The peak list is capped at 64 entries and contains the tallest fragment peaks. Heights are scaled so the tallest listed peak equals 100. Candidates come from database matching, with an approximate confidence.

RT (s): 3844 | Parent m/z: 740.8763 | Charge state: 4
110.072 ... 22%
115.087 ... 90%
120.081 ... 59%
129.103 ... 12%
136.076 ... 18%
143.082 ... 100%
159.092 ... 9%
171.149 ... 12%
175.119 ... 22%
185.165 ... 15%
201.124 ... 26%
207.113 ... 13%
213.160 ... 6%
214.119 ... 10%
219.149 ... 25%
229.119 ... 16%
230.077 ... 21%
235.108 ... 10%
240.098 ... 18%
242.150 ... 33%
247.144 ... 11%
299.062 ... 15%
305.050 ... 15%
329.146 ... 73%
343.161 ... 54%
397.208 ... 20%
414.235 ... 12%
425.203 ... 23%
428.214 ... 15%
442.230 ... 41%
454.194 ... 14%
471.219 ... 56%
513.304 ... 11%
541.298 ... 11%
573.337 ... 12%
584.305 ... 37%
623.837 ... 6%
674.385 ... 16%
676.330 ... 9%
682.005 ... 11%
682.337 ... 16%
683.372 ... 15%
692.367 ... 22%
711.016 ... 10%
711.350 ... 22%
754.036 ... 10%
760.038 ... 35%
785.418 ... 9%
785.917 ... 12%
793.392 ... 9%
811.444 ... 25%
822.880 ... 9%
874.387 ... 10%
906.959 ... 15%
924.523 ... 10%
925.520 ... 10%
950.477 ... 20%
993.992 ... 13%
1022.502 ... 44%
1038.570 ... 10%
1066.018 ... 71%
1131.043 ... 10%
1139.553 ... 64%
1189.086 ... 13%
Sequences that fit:
#1 (+43.01)-VVNDLVFSGSSDQSVHAHNIHTGELVR (prob. 99%)
Mods: carbamylation on the N-terminus
Theoretical neutral mass: 2959.4536 Da
Protein match: Zinc finger protein 106 (ZNF106, Q9H2Y7)
Precursor neutral mass: 2959.476 Da
Ions assigned:
175.119,y1 +R
573.337,y5
674.385,y6 +T
811.444,y7 +H
924.523,y8 +I
1038.570,y9 +N
623.837,y11++ +AH
692.367,y12++ +H
785.418,y14++ +SV
906.959,y16++ +DQ
950.477,y17++ +S
993.992,y18++ +S
1022.502,y19++ +G
682.005,y19+++
1066.018,y20++ +S
711.016,y20+++
1139.553,y21++ +F
760.038,y21+++
1189.086,y22++ +V
143.082,b1 +(+43.01)-V
242.150,b2 +V
471.219,b4 +ND
584.305,b5 +L
683.372,b6 +V
1131.043,y21-NH3++
454.194,b4-NH3
115.087,a1
185.165,internal LV-CO
201.124,internal DL-CO
207.113,internal FS-CO
213.160,internal LV
214.119,internal VN
219.149,internal VF-CO
229.119,internal DL
230.077,internal ND
235.108,internal FS
247.144,internal VF
329.146,internal VND
343.161,internal NDL
442.230,internal VNDL
110.072,imm(H)
120.081,imm(F)
682.337,y19+++ isotope
711.350,y20+++ isotope
785.917,y14++ isotope
925.520,y8 isotope

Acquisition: The biological source of the sample is Homo sapiens. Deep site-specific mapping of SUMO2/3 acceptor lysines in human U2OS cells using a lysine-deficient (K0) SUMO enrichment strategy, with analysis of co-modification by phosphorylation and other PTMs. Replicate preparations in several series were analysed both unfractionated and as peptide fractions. Sample details: strain: U2OS; material: cells; method: Q Exactive HF. Digestion enzyme: trypsin. Spectra were acquired by HCD fragmentation.